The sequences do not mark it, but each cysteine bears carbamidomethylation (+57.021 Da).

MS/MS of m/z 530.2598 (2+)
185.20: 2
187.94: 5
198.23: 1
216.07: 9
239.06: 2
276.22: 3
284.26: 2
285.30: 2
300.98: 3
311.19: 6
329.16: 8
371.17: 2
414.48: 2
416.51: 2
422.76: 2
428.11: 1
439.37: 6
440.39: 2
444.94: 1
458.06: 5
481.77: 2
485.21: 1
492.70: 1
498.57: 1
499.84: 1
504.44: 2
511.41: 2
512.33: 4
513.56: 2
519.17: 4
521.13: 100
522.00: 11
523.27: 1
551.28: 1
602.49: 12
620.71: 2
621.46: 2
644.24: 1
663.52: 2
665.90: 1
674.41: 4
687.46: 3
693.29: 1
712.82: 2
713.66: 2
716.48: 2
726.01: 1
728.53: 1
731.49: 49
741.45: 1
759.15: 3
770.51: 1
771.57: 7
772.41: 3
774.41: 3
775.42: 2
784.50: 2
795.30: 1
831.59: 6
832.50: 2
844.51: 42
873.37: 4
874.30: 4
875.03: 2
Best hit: NTIEYYTR
Conf.: very high, 99%
Mods: none
Formula: C47H70N12O16
Theoretical neutral mass: 1058.5033 Da
Mass error: +1.7 ppm
Intensity explained: 64%
Backbone bonds with an ion: 5 of 7
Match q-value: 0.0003
Protein match: Lon protease (lon1_2, A0A1F2PIH4)
Position in protein: 550-557
Species: Acetobacterium wieringae
Stretches of unproven order: N1-T2, T7-R8
Annotation:
185.20: 2 "?"
187.94: 5 "?"
198.23: 1 "?"
216.07: 9 "b(2)"
239.06: 2 "?"
276.22: 3 "y(2)"
284.26: 2 "?"
285.30: 2 "?"
300.98: 3 "?"
311.19: 6 "b(3)-H2O"
329.16: 8 "b(3)"
371.17: 2 "?"
414.48: 2 "?"
416.51: 2 "?"
422.76: 2 "y(6)++"
428.11: 1 "?"
439.37: 6 "y(3)"
440.39: 2 "?"
444.94: 1 "?"
458.06: 5 "?"
481.77: 2 "?"
485.21: 1 "?"
492.70: 1 "?"
498.57: 1 "?"
499.84: 1 "?"
504.44: 2 "?"
511.41: 2 "?"
512.33: 4 "?"
513.56: 2 "?"
519.17: 4 "?"
521.13: 100 "parent-H2O++"
522.00: 11 "?"
523.27: 1 "?"
551.28: 1 "?"
602.49: 12 "y(4)"
620.71: 2 "?"
621.46: 2 "?"
644.24: 1 "?"
663.52: 2 "?"
665.90: 1 "?"
674.41: 4 "?"
687.46: 3 "?"
693.29: 1 "?"
712.82: 2 "?"
713.66: 2 "?"
716.48: 2 "?"
726.01: 1 "?"
728.53: 1 "?"
731.49: 49 "y(5)"
741.45: 1 "?"
759.15: 3 "?"
770.51: 1 "?"
771.57: 7 "?"
772.41: 3 "?"
774.41: 3 "?"
775.42: 2 "?"
784.50: 2 "?"
795.30: 1 "?"
831.59: 6 "?"
832.50: 2 "?"
844.51: 42 "y(6)"
873.37: 4 "?"
874.30: 4 "?"
875.03: 2 "?"

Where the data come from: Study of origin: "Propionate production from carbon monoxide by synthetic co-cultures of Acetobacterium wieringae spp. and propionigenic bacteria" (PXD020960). Organisms in this study: Acetobacterium wieringae and Anaerotignum neopropionicum DSM 3847. Cell pellets lysed in SDS buffer with sonication; 60 µg protein run shortly on SDS-PAGE, lane cut into four slices, reduced, alkylated, in-gel trypsin digested, C18 cleanup; nanoLC C18 reversed phase, LTQ-Orbitrap XL positive mode, data-dependent CID MS/MS, label-free quantitation. Experimental condition: strain: Acetobacterium wieringae strain JM + Anaerotignum neopropionicum DSM 3847; material: cell pellet; treatment: carbon monoxide with 20 mM acetate; medium: basal medium with 1 mM formate, 0.1 g/L yeast extract, 20 mM acetate, CO/N2/CO2 (50:30:20) headspace; time: day 4; extract: SDS lysate, in-gel trypsin digest; fraction: gel slice 1. The proteins underwent trypsin digestion. MS2 fragmentation method: CID. The fragment scans are low resolution (about ±0.5 m/z).